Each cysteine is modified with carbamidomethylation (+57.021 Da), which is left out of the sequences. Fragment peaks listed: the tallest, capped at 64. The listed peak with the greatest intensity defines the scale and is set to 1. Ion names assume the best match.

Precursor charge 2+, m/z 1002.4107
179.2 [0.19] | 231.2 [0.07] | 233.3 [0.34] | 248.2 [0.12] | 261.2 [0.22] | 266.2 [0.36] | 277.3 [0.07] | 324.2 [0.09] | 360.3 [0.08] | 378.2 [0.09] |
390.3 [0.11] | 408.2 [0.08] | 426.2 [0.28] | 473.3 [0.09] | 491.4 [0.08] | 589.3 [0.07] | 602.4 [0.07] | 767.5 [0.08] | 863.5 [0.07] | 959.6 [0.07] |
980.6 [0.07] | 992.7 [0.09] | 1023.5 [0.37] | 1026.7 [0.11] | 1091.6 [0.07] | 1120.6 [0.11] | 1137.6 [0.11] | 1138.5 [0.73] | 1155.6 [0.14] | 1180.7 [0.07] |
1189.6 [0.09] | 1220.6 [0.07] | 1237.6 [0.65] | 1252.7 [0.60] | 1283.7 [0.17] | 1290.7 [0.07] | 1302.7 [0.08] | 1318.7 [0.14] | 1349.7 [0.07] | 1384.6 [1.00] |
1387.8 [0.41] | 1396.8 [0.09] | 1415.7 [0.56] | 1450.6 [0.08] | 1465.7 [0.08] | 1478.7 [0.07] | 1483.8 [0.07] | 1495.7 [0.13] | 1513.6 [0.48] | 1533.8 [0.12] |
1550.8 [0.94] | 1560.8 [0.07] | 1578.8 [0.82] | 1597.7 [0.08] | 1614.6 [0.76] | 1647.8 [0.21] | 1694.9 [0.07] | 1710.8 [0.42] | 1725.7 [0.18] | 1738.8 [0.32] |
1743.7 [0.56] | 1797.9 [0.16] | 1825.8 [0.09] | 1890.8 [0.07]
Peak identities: 179.2 is y1; 266.2 is y2; 426.2 is y3; 589.3 is y4; 1023.5 is y7; 1138.5 is y8; 1237.6 is y9; 1384.6 is y10; 1513.6 is y11; 1614.6 is y12; 1743.7 is y13; 1890.8 is y14; 261.2 is b2; 390.3 is b3; 491.4 is b4; 767.5 is b6; 1137.6 is b9; 1252.7 is b10; 1415.7 is b11; 1578.8 is b12; 1738.8 is b13; 1825.8 is b14; 248.2 is y2-H2O; 408.2 is y3-H2O; 1220.6 is y9-NH3; 1495.7 is y11-H2O; 1597.7 is y12-NH3; 1725.7 is y13-H2O; 863.5 is y13-H2O++; 473.3 is b4-H2O; 602.4 is b5-H2O; 1120.6 is b9-NH3; 1560.8 is b12-H2O; 233.3 is a2; 1387.8 is a11; 1797.9 is a14
Sequence: LFETEFVDRDYYCSC
Confidence: confident, 99%
Formula: C88H122N20O30S2
Precursor mass error: -0.4 ppm
Intensity explained: 74%
Backbone bonds with an ion: 14 of 14
Measured neutral mass: 2002.807 Da
Stretches of unproven order: none

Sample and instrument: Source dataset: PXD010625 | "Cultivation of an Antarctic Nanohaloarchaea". Sample details: run type: fraction series; organism: Candidatus Nanohaloarchaeum antarcticus with Halorubrum lacusprofundi (enrichment co-culture); material: cells (whole cell protein extract); extract: SDS-PAGE gel slice, in-gel trypsin digest; fraction: gel slice 52-95 kDa. The digest was prepared with trypsin. The instrument in this experiment was Orbitrap Fusion Lumos. Fragment masses are of low resolution, good to about 0.5 m/z.